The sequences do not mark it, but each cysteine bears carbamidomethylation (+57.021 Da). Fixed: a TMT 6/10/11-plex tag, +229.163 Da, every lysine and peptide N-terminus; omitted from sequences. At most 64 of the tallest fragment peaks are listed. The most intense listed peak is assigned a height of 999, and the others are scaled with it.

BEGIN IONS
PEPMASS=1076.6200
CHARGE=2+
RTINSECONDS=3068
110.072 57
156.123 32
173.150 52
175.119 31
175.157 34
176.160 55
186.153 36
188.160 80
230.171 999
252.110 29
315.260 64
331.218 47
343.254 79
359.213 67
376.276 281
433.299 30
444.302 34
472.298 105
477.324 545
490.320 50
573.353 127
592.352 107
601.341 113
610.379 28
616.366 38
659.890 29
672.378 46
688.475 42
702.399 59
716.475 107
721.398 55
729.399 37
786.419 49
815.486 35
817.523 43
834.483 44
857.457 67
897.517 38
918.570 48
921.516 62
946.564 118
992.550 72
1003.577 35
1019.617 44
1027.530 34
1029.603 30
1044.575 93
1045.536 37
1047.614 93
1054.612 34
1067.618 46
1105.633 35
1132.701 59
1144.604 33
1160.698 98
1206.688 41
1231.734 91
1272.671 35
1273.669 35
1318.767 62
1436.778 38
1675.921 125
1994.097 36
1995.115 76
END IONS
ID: EKTETLASLEDTK, 0.99
Modified residues: only the fixed ones; Monoisotopic mass: 2151.2243 Da; Precursor error: +0.5 ppm; Share of listed intensity explained: 66%; Backbone bonds with an ion: 12 of 12; Protein: CAP-Gly domain-containing linker protein 1 (Clip1, Q922J3); Position in protein: 1054-1066; Organism: Mus musculus; Order taken from the database: none
Interpreted peaks: whole tag 230.171, a1 331.218, b1 359.213, y1 376.276, y2 477.324, y3 592.352, b7²⁺ 616.366, b8²⁺ 659.890, a2 688.475, b2 716.475, y4 721.398, b3 817.523, y5 834.483, y12²⁺ 897.517, a4 918.570, y6 921.516, b4 946.564, y7 992.550, a5 1019.617, b5-H2O 1029.603, b5 1047.614, parent-H2O²⁺ 1067.618, y8 1105.633, a6 1132.701, b6 1160.698, y9 1206.688, b7 1231.734, b8 1318.767, y11 1436.778, b11 1675.921
Likely interfering peptide: LEEAGGATSVQIEM[+15.9949]NK, charge 2, m/z 1076.08; its peaks: b2 472.298, y2 490.320, b3 601.341, b4 672.378, b5 729.399, b6 786.419, b7 857.457, b9 1045.536, b10 1144.604, b11 1272.671

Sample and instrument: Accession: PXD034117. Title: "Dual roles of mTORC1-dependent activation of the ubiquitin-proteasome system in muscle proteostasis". Source species: Mus musculus. Recorded for this sample: material: skeletal muscle. Proteins were cut into peptides with trypsin. MS instrument: Q Exactive HF.